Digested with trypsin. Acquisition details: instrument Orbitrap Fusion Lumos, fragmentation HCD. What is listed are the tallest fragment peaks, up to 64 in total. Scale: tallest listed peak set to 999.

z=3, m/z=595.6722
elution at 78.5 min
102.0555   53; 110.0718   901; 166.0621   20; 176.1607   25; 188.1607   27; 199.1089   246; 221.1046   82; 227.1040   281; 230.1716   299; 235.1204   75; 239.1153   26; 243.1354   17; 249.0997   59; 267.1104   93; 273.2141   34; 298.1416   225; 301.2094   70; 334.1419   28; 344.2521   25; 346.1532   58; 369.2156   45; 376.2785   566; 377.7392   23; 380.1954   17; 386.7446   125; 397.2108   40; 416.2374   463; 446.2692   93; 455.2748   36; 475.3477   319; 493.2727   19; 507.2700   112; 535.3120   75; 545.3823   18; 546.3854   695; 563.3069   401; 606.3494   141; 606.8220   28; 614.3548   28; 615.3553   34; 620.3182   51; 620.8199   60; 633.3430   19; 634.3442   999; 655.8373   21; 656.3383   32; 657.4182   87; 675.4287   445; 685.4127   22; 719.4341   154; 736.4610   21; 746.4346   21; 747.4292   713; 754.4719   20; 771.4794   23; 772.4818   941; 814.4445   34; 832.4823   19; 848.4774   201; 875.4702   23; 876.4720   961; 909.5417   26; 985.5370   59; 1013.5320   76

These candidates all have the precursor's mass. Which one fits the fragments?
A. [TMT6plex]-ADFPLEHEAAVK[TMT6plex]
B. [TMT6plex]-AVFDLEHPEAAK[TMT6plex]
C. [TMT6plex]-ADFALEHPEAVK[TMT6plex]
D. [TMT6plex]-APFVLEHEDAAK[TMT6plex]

(C)
Matching b and y ions: 8 for A, 2 for B, 18 for C and 2 for D.

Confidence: 99%
What each peak is:
102.0555,E immonium
110.0718,H immonium
199.1089,int. PE-CO
227.1040,int. PE
230.1716,tag ion
235.1204,int. HP
239.1153,int. EH-CO
243.1354,int. LE
249.0997,int. EH-H2O
267.1104,int. EH
273.2141,a1
298.1416,int. PEA
301.2094,b1
334.1419,int. DFA
376.2785,y1
377.7392,y5-H2O^2
380.1954,int. LEH
386.7446,y5^2
397.2108,int. PEAV
416.2374,b2
446.2692,y6-H2O^2
455.2748,y6^2
475.3477,y2
507.2700,b7^2
535.3120,a3
546.3854,y3
563.3069,b3
606.3494,a4
620.3182,b9^2
620.8199,b9^2 M+1
634.3442,b4
655.8373,b10^2
656.3383,b10^2 M+1
657.4182,y4-H2O
675.4287,y4
719.4341,a5
747.4292,b5
754.4719,y5-H2O
772.4818,y5
848.4774,a6
876.4720,b6
909.5417,y6
985.5370,a7
1013.5320,b7